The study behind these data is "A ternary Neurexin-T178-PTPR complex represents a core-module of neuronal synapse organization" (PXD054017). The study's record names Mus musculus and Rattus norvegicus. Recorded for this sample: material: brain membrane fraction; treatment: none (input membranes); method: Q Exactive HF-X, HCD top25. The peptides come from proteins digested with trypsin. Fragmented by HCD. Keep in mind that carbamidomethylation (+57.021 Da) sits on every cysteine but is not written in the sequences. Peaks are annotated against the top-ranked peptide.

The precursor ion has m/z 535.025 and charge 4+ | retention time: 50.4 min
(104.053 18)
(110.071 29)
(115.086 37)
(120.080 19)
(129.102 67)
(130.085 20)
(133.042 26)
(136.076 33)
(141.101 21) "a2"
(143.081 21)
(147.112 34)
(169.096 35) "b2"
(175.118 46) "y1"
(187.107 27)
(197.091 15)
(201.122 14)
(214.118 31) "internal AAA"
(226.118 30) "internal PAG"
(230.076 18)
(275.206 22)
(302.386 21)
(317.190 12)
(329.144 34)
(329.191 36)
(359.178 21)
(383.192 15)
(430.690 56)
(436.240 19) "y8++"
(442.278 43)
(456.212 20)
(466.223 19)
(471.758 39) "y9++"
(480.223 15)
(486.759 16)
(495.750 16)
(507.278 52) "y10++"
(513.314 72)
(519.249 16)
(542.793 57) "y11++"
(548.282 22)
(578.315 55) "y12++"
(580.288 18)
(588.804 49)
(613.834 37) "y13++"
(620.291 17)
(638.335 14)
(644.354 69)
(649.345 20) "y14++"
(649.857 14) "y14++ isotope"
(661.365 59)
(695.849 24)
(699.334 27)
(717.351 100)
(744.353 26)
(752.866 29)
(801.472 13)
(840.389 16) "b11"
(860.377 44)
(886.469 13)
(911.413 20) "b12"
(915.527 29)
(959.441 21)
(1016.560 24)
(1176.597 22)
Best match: APPAGGSGSSAAAAAAAGGTEVRPR 90%
Mods: none
Chemical formula: C87H145N31O32
Calculated mass: 2136.0672 Da
Bonds covered: 9 of 24
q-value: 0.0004
Neutral mass: 2136.071 Da